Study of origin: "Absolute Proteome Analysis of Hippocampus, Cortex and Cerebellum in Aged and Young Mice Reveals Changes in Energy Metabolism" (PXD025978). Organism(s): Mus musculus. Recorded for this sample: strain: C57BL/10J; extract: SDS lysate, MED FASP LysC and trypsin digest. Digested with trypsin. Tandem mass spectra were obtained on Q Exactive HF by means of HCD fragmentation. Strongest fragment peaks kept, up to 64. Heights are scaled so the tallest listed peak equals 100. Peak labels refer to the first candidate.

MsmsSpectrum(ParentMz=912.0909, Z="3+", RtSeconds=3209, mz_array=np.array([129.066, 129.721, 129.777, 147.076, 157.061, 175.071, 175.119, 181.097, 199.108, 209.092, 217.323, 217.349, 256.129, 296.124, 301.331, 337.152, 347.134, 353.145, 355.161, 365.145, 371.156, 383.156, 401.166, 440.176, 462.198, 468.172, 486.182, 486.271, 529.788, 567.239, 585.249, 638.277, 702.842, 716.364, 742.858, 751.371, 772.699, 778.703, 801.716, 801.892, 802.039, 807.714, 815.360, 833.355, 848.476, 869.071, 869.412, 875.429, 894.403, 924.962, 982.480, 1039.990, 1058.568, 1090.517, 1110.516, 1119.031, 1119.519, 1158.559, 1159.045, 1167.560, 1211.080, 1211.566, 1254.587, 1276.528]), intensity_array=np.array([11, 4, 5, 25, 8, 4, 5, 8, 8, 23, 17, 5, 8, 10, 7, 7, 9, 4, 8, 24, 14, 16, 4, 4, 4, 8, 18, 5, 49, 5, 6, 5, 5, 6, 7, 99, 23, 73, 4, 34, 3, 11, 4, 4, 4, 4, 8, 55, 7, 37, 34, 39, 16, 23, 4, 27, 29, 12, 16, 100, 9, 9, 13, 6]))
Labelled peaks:
ion	m/z
y1 +R	175.119
y8^2+	486.271
y9 +S	1058.568
y9^2+	529.788
y13^2+	702.842
y14^2+ +P	751.371
y15^2+ +T	801.892
y16^2+ +F	875.429
y17^2+ +V	924.962
y18^2+ +D	982.480
y19^2+ +D	1039.990
y20^2+ +T	1090.517
y21^2+ +G	1119.031
y22^2+ +P	1167.560
y23^2+ +S	1211.080
y23^3+	807.714
y24^2+ +S	1254.587
y25^3+ +P	869.071
b4	401.166
y14-NH3^2+	742.858
y21-NH3^2+	1110.516
y22-H2O^2+	1158.559
y22-NH3^2+	1159.045
b2-H2O	209.092
b3-H2O	296.124
b4-H2O	383.156
b7-H2O	638.277
a2	199.108
internal SS-CO	147.076
internal SS-H2O	157.061
internal SS	175.071
internal PGT	256.129
internal PGTD	371.156
internal PGTDD	486.182
internal PGTDDV	585.249
y25^3+ 13C	869.412
Match: EPSSPGTDDVFTPGSSDSPSSQRIQR, 99%
Molecular formula: C112H176N34O46 | Error: +1.1 ppm | Share of listed intensity explained: 72% | Protein match: Sodium/hydrogen exchanger 1 (Slc9a1, Q61165) | Protein positions: 773-798 | Protein's organism: Mus musculus | Stretches of unproven order: G14-D17, P19-Q25